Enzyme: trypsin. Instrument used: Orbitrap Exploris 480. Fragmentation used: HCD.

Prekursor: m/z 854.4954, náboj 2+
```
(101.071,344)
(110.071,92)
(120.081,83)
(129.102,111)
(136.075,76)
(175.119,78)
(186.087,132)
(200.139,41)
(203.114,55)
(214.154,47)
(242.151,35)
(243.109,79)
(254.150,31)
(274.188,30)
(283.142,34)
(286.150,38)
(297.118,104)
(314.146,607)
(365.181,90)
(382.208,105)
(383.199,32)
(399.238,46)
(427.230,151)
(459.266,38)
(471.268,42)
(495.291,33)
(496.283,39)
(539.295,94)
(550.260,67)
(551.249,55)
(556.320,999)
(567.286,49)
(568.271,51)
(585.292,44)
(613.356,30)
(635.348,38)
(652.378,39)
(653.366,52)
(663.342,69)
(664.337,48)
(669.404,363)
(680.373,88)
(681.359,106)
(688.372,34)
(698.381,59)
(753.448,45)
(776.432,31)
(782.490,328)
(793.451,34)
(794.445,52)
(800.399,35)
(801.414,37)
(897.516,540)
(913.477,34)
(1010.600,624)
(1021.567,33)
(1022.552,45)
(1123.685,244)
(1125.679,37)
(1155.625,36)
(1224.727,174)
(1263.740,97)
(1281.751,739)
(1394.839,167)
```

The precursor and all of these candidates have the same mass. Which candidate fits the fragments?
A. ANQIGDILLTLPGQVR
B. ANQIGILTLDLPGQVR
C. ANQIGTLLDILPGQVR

C fits best. Matched b and y ion counts: 11 for A, 12 for B and 16 for C.

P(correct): 99%
Interpreted peaks: Imm-Q (101.07); y1 (175.12); b2 (186.09); int. QI-CO (214.15); int. QI (242.15); int. NQ (243.11); y2 (274.19); int. PGQ (283.14); a3 (286.15); b3-NH3 (297.12); b3 (314.15); int. PGQV (382.21); a4 (399.24); b4 (427.23); y4 (459.27); y5-NH3 (539.30); y5 (556.32); b6-H2O (567.29); b6-NH3 (568.27); y6-NH3 (652.38); y6 (669.40); b7-H2O (680.37); b7-NH3 (681.36); b7 (698.38); y7 (782.49); b8-H2O (793.45); b8-NH3 (794.45); y8 (897.52); y9 (1010.60); b10-H2O (1021.57); b10-NH3 (1022.55); y10 (1123.69); y11 (1224.73); y12-H2O (1263.74); y12 (1281.75); y13 (1394.84)